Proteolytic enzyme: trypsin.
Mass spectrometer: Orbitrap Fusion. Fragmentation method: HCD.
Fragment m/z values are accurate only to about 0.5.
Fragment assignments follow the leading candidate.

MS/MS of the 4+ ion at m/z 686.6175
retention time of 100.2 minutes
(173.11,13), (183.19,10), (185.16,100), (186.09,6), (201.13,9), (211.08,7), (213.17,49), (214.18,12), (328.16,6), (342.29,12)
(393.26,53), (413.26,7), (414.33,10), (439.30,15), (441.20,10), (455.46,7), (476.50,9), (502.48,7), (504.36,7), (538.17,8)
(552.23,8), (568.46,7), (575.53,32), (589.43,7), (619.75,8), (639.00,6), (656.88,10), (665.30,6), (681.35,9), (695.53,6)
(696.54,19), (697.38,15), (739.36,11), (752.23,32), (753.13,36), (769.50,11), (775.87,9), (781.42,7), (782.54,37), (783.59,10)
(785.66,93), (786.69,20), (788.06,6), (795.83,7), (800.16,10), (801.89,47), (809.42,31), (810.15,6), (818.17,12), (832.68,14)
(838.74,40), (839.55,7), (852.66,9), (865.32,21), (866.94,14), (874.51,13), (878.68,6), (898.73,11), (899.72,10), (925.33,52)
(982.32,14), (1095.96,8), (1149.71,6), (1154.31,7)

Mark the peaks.
504.36: y4 | 575.53: y5 | 785.66: y7 | 393.26: y7++ | 898.73: y8 | 476.50: y12+++ | 925.33: y15++ | 1095.96: y18++ | 769.50: y19+++ | 801.89: y20+++ | 213.17: b2 | 342.29: b3 | 439.30: b4 | 866.94: b14++ | 185.16: a2 | 782.54: b7 or y13++ | 786.69: y7 isotope

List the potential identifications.
1. LVEPDDLIWVHDYHLLPLASELR, probability 99%

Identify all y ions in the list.
y4, y5, y7, y8, y12, y15, y18, y19 and y20.